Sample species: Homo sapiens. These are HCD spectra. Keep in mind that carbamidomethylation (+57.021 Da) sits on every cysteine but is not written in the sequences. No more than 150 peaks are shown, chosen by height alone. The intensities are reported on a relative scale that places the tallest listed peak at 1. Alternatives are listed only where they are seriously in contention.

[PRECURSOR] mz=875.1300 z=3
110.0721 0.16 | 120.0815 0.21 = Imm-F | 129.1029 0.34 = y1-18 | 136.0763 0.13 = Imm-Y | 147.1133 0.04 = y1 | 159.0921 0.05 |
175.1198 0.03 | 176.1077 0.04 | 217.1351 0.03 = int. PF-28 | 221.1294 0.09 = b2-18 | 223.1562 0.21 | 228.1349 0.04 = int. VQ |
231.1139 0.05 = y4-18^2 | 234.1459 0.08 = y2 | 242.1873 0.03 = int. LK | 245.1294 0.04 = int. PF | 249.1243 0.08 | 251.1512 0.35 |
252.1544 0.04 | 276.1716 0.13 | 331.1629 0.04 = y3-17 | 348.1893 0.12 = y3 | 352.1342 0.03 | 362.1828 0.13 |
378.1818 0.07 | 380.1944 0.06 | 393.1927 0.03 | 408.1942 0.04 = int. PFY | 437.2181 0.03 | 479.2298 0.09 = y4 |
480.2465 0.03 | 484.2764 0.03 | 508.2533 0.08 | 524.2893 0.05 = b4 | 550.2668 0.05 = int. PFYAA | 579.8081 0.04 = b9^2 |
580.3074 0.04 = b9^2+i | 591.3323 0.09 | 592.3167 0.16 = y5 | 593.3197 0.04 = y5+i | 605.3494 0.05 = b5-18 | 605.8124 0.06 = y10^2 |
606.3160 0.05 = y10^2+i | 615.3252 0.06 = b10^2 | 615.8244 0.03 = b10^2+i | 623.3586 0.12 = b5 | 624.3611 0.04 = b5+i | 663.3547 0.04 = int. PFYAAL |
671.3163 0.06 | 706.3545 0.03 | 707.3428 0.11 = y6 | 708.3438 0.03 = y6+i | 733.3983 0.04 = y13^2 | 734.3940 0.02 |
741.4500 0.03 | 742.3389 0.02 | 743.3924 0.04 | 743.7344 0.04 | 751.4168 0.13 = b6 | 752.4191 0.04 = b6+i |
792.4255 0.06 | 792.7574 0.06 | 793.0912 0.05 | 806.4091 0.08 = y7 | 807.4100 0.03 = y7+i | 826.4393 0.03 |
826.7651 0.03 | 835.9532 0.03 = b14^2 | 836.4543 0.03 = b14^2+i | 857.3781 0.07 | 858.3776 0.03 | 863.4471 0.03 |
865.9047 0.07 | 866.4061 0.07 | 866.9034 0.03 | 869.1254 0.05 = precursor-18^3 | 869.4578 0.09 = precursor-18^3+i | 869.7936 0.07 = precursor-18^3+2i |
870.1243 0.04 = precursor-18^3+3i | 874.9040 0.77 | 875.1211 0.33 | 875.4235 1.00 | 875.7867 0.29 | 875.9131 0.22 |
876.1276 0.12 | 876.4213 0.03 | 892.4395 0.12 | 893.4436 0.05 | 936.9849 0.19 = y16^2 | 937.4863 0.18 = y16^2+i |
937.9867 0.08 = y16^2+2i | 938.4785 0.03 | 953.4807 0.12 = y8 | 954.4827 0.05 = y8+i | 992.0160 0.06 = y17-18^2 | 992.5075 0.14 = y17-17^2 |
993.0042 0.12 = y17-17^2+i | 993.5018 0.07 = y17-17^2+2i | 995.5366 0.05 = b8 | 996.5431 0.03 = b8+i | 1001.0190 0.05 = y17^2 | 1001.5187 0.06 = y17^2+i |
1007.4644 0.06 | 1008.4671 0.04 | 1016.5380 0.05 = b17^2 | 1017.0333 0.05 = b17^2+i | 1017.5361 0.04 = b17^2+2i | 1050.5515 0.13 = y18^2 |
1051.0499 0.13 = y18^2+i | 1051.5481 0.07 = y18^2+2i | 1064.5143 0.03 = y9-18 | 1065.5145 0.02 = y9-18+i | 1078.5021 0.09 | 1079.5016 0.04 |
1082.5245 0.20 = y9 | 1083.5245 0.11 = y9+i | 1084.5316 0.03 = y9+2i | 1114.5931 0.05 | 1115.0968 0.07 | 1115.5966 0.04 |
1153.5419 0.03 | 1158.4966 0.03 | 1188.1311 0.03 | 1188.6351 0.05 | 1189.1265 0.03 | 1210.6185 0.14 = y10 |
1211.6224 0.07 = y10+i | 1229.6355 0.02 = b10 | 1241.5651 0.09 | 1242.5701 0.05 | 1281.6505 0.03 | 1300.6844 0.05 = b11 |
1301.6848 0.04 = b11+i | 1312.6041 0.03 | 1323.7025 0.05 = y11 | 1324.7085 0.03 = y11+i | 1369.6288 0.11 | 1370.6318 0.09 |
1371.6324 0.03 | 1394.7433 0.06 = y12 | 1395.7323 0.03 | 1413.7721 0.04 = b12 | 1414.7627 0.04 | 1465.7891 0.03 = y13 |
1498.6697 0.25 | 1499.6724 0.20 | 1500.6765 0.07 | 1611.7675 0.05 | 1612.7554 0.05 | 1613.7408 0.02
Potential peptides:
  [Acetyl]-PVERVQPFYAALKEFVDLMNSK - 99%
Formula: C121H187N29O34S; Precursor error: +6.3 ppm; Share of listed intensity explained: 44%; Cleavages seen: 17 of 21; Source protein: Gamma-butyrobetaine dioxygenase (BBOX1, O75936)
Likely co-fragmented peptide: HLEGAYADWDVVMSR/2 at m/z 874.91, with y1 175.12, b2 251.15, b3 380.19, y3 393.19, b4 437.22, b5 508.25, y5 591.33, b6 671.32, y6 706.35, b8 857.38, y7 892.44, y8 1007.46, y9 1078.50, b10 1158.50, y10 1241.57, y11 1312.60, y12 1369.63, y13 1498.67